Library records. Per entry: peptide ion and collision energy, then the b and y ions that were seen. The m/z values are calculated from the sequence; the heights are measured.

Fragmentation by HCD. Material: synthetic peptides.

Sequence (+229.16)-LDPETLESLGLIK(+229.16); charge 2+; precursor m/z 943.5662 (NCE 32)
343.254 120 "b1+" | 376.276 260 "y1+" | 458.281 1000 "b2+" | 489.360 100 "y2+" | 602.444 40 "y3+" | 659.465 150 "y4+" | 684.377 60 "b4+" | 772.549 40 "y5+" | 785.424 40 "b5+" | 859.581 120 "y6+" |
898.508 40 "b6+" | 988.624 70 "y7+" | 1027.551 90 "b7+" | 1101.708 40 "y8+" | 1114.583 40 "b8+" | 1202.756 50 "y9+" | 1227.667 50 "b9+" | 1284.688 50 "b10+" | 1331.798 10 "y10+" | 1397.773 90 "b11+" |
1428.851 580 "y11+" | 1510.857 80 "b12+" | 1543.878 80 "y12+"

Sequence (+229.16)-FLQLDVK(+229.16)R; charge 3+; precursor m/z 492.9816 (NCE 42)
175.119 670 "y1+" | 266.692 30 "y2++" | 316.226 1000 "y3++" | 373.740 50 "y4++" | 377.239 610 "b1+" | 430.282 50 "y5++" | 490.323 550 "b2+" | 494.311 60 "y6++" | 550.853 200 "y7++" | 618.381 430 "b3+" |
631.445 100 "y3+" | 731.465 90 "b4+" | 746.472 80 "y4+" | 846.492 460 "b5+" | 859.556 50 "y5+" | 945.561 90 "b6+" | 987.615 50 "y6+" | 1100.699 40 "y7+"

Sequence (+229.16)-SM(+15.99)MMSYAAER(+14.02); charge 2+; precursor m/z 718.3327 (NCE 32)
189.135 1000 "y1+" | 317.202 250 "b1+" | 318.177 40 "y2+" | 389.214 40 "y3+" | 460.251 60 "y4+" | 464.238 60 "b2+" | 595.278 50 "b3+" | 623.315 70 "y5+" | 710.347 180 "y6+" | 726.319 80 "b4+" |
813.351 80 "b5+" | 841.387 140 "y7+" | 972.428 130 "y8+" | 976.414 70 "b6+" | 1047.451 90 "b7+" | 1118.488 80 "b8+" | 1247.531 110 "b9+"

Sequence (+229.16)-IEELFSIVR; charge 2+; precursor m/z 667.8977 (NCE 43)
175.119 1000 "y1+" | 274.187 120 "y2+" | 343.254 300 "b1+" | 387.271 60 "y3+" | 472.297 280 "b2+" | 474.303 90 "y4+" | 601.339 700 "b3+" | 621.372 110 "y5+" | 714.424 750 "b4+" | 734.456 240 "y6+" |
861.492 400 "b5+" | 863.499 180 "y7+" | 948.524 410 "b6+" | 992.541 250 "y8+" | 1061.608 30 "b7+"